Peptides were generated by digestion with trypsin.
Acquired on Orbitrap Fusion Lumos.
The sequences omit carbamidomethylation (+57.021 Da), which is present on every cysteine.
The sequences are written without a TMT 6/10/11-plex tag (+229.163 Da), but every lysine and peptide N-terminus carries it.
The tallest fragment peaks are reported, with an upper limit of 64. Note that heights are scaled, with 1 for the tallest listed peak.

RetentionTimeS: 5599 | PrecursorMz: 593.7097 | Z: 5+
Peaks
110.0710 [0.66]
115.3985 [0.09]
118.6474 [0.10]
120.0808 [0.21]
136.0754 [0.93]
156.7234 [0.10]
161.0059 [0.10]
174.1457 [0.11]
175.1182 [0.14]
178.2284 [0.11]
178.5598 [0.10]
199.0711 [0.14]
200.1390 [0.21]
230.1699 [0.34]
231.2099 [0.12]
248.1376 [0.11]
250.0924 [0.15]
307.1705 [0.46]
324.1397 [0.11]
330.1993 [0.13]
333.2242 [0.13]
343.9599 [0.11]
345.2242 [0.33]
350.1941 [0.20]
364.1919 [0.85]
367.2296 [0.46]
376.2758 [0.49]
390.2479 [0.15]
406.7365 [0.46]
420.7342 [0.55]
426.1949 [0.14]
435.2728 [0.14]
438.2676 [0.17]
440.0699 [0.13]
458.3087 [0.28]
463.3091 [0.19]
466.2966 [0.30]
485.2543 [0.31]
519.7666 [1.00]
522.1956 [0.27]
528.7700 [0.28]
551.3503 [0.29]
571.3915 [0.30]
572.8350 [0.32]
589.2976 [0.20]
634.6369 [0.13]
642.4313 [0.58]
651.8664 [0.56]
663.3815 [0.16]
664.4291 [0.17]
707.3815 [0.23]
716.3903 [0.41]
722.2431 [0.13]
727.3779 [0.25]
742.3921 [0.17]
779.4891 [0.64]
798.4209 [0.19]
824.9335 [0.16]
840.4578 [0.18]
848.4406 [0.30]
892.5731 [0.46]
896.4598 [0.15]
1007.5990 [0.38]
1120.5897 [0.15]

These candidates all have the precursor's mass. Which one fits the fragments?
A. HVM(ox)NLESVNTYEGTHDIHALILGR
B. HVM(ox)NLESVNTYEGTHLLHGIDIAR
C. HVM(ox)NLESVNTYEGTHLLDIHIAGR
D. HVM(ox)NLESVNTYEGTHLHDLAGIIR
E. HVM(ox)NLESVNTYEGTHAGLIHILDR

A, which is HVM(ox)NLESVNTYEGTHDIHALILGR.

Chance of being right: 99%
Ions assigned: 110.0710 -> immonium H, 136.0754 -> immonium Y, 175.1182 -> y1+, 230.1699 -> tag ion, 307.1705 -> b3++, 345.2242 -> y3+, 364.1919 -> b4++, 367.2296 -> b1+, 390.2479 -> y7++, 420.7342 -> b5++, 435.2728 -> internal-IHAL, 458.3087 -> y4+, 466.2966 -> b2+, 485.2543 -> b6++, 519.7666 -> b7-H2O++, 528.7700 -> b7++, 571.3915 -> y5+, 572.8350 -> y10++, 642.4313 -> y6+, 651.8664 -> y12++, 663.3815 -> b4-CH4SO+, 707.3815 -> y13-H2O++, 716.3903 -> y13++, 727.3779 -> b4+, 779.4891 -> y7+, 840.4578 -> b5+, 848.4406 -> y15++, 892.5731 -> y8+, 896.4598 -> y16-H2O++, 1007.5990 -> y9+